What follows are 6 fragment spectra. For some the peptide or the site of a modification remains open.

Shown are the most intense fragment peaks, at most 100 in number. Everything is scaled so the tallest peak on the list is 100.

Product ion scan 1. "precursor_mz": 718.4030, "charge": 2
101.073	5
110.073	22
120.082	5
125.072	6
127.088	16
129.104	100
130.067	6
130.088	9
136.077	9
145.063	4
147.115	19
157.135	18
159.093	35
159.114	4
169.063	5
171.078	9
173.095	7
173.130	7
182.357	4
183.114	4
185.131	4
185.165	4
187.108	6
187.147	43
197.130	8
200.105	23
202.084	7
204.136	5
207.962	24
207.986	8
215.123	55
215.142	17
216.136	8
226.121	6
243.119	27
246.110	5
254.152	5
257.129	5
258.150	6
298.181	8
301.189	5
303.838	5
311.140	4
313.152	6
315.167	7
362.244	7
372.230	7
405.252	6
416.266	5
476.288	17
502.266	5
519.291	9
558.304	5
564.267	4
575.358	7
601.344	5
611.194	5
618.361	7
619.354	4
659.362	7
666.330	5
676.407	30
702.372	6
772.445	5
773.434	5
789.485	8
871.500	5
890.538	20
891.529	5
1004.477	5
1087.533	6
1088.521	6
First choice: not identified

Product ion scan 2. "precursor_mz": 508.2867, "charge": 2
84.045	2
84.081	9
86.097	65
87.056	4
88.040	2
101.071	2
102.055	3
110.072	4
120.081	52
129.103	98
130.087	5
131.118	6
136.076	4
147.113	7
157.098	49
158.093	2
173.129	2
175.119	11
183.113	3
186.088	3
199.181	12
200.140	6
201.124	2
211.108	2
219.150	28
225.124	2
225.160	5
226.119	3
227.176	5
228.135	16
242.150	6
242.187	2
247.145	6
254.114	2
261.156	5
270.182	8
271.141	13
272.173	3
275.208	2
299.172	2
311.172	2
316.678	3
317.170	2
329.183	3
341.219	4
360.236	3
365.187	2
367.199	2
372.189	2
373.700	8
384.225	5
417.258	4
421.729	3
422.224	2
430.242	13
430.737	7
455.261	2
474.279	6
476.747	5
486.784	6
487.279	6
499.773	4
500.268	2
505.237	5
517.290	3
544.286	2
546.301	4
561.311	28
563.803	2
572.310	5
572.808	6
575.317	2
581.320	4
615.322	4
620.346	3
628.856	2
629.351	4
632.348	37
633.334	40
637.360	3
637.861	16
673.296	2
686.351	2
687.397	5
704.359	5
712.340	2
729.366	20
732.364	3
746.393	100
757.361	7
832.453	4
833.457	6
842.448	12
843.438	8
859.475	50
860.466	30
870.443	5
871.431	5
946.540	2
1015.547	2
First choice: (+42.01)-IINASNGKR picked at isotope +1 (90%)
Fragment matches:
175.119 y1+ +R
360.236 y3+ +GK
474.279 y4+ +N
561.311 y5+ +S
632.348 y6+ +A
316.678 y6++
746.393 y7+ +N
373.700 y7++
859.475 y8+ +I
430.242 y8++
158.093 y1-NH3+
544.286 y5-NH3+
615.322 y6-NH3+
729.366 y7-NH3+
365.187 y7-NH3++
842.448 y8-NH3+
421.729 y8-NH3++
299.172 int INA
84.081 imm. K-NH3
86.097 imm. L/I
87.056 imm. N
422.224 y8-NH3++ isotope
430.737 y8++ isotope
843.438 y8-NH3+ isotope
860.466 y8+ isotope

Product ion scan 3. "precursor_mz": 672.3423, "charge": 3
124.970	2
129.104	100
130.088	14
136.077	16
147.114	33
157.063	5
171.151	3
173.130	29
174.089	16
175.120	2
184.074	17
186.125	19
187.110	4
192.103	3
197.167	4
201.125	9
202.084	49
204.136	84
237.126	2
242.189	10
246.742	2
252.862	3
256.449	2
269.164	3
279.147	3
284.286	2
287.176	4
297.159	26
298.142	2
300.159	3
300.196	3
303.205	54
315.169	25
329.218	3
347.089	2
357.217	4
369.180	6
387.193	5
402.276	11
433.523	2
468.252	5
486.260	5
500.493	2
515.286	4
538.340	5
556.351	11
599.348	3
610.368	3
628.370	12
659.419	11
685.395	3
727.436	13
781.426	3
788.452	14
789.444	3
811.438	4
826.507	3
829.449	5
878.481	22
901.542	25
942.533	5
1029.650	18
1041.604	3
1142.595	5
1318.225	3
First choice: none found

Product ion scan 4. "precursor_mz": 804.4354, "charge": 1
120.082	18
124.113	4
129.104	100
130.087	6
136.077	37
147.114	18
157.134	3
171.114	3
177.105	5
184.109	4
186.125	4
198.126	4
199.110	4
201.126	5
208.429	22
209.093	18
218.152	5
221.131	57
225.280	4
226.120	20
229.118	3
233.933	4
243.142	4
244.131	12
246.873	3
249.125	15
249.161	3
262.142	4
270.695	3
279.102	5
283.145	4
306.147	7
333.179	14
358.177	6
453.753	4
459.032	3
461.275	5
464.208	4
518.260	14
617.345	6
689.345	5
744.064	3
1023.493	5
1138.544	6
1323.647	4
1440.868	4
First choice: unidentified

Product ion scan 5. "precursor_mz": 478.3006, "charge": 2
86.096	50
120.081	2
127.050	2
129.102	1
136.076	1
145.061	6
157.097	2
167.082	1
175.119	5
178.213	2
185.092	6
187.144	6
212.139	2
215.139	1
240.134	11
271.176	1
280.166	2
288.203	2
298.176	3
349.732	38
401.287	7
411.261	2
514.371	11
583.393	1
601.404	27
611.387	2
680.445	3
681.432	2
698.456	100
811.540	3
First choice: (+42.01)-TIPSIILR picked at isotope +1 (90%)
Fragment matches:
175.119 y1+ +R
288.203 y2+ +L
401.287 y3+ +I
514.371 y4+ +I
601.404 y5+ +S
698.456 y6+ +P
349.732 y6++
811.540 y7+ +I
271.176 y2-NH3+
583.393 y5-H2O+
680.445 y6-H2O+
681.432 y6-NH3+
157.097 int PS-CO
167.082 int PS-H2O
185.092 int PS
280.166 int IPS-H2O
298.176 int IPS
411.261 int IPSI
86.096 imm. L/I

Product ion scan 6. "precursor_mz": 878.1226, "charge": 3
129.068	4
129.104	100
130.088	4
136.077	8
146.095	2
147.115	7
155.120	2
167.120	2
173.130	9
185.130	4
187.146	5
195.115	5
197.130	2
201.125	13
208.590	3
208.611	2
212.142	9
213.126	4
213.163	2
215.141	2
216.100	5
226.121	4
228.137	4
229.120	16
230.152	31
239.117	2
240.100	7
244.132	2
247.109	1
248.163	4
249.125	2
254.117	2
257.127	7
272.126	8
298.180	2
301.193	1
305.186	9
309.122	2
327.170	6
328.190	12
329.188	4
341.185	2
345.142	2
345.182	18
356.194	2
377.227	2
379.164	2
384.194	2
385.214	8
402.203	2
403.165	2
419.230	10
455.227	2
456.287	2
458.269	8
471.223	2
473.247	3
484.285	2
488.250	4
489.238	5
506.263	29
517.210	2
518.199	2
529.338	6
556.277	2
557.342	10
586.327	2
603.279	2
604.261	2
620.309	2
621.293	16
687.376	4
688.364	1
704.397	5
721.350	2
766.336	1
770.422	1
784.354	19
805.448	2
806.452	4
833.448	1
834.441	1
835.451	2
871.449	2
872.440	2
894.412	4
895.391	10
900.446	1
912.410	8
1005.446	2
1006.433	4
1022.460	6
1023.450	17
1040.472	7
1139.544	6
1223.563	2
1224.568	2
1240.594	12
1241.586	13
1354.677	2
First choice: no reliable match

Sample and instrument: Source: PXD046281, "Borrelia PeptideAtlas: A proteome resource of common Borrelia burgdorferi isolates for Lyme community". Biological source: Borreliella burgdorferi.